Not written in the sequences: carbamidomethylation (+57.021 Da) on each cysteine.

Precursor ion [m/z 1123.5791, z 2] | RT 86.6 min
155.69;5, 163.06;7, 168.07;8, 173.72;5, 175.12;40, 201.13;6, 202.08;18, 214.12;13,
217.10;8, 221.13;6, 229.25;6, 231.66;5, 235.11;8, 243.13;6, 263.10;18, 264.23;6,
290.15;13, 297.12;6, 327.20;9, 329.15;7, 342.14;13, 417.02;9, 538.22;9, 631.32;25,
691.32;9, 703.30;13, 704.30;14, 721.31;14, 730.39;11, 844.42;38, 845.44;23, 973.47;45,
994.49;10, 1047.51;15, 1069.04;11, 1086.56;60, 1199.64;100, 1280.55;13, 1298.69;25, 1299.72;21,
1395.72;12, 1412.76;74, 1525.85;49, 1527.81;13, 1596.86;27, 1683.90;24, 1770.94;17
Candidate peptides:
1. FDVNSSAINVLIENVNNLDR, confident, 99%
Chemical formula: C96H156N28O34; Calculated monoisotopic mass: 2245.1339 Da; Error: +4.3 ppm; Share of listed intensity explained: 76%; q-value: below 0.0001; Neutral mass: 2245.144 Da; Order not fixed by the main ion series: F1-D2, V3-N4, N16-L18
Assigned peaks: y10 1199.64, y12 1412.76, y9 1086.56, y13 1525.85, y8 973.47, y1 175.12, y7 844.42, y14 1596.86, y5 631.32, y11 1298.69, y15 1683.90, int NS 202.08, b2 263.10, y16 1770.94, b10 1047.51, b7 721.31, int VN 214.12, y2 290.15, b7-H2O 703.30, y12-NH3 1395.72, y6 730.39, int INV 327.20, a2 235.11, int DVN 329.15, int IE 243.13

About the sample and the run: Digestion: trypsin. Note that fragmentation was by HCD.